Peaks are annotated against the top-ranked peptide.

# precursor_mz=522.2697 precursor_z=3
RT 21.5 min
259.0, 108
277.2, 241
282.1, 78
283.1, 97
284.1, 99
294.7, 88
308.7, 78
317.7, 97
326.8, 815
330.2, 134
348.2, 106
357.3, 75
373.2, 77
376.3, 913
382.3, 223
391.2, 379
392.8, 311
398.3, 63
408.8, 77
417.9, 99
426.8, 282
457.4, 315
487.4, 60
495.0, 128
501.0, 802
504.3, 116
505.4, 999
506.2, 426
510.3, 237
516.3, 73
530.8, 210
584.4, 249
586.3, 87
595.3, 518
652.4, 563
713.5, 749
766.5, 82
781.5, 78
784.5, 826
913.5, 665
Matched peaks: 376.3 is y1 +K[TMT6plex]; 505.4 is y2 +E; 652.4 is y3 +M[Oxidation]; 326.8 is y3++; 781.5 is y4 +E; 391.2 is y4++; 426.8 is y5++ +A; 398.3 is b2 +[TMT6plex]-PA; 584.4 is b4 +GE; 713.5 is b5 +E; 357.3 is b5++; 784.5 is b6 +A; 392.8 is b6++; 913.5 is b7 +E; 457.4 is b7++; 530.8 is b8++ +M[Oxidation]; 595.3 is b9++ +E; 487.4 is y2-H2O; 417.9 is y5-H2O++; 348.2 is b5-H2O++; 766.5 is b6-H2O; 586.3 is b9-H2O++; 516.3 is precursor-H2O+++; 506.2 is y2 M+1
Call: [TMT6plex]-PAGEEAEM[Oxidation]EK[TMT6plex]
Est. probability: 0.99
Lower-ranked matches: none in contention
Protein match: CapZ-interacting protein (RCSD1, Q6JBY9); Location: 304-313; Precursor neutral mass: 1563.787 Da

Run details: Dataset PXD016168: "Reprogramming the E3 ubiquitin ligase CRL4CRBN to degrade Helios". The biological material was derived from Homo sapiens. The sample: run type: fraction series; strain: Jurkat; material: cells; health: T-cell acute lymphoblastic leukemia cell line; time: 4 hours; tmt channels: vehicle (DMSO) x3, ALV1 1 µM, ALV2 1 µM; fraction: 21. The sample was digested using trypsin. MS/MS on Orbitrap Fusion Lumos, fragmentation by CID. Expect fragment mass errors of up to 0.5 m/z.